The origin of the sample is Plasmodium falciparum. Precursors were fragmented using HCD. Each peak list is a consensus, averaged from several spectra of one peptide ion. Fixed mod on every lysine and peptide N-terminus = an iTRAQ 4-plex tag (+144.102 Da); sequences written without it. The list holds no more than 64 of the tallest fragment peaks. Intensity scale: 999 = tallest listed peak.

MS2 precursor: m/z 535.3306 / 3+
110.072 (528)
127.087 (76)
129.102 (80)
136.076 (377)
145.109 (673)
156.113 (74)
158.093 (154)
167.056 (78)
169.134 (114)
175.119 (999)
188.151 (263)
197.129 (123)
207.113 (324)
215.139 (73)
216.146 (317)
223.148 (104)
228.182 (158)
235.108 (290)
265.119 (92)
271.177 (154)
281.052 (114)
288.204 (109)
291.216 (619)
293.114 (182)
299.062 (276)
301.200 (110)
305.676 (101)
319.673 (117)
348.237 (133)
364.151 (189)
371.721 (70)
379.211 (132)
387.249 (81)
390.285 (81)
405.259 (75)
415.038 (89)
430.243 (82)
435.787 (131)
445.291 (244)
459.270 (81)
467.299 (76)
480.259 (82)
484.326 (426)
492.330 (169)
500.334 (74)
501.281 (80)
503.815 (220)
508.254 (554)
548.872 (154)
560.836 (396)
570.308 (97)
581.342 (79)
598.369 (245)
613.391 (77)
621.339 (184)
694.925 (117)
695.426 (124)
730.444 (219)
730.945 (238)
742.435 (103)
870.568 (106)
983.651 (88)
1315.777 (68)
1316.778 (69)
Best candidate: AYEILKNPVLR
Match confidence: 0.99
Formula: C69[13C]6H126N18[15N]2O18; Theoretical neutral mass: 1602.9701 Da; Order taken from the database: P8-V9
Identified fragments: 136.076 immonium Y | 145.109 cleaved tag | 158.093 y_1-NH3 | 169.134 int. PV-CO | 175.119 y_1 | 188.151 a_1 | 197.129 int. PV | 216.146 b_1 | 265.119 int. YE-CO | 271.177 y_2-NH3 | 288.204 y_2 | 293.114 int. YE | 379.211 b_2 | 387.249 int. KN | 435.787 y_6(2+) | 467.299 y_4-NH3 | 480.259 a_3 | 484.326 y_4 | 492.330 y_7(2+) | 500.334 int. LKN | 503.815 b_6(2+) | 508.254 b_3 | 548.872 y_8(2+) | 560.836 b_7(2+) | 581.342 y_5-NH3 | 598.369 y_5 | 613.391 y_9(2+) | 621.339 b_4 | 694.925 y_10(2+) | 695.426 y_10(2+) M+1 | 870.568 y_6 | 983.651 y_7 | 1316.778 b_9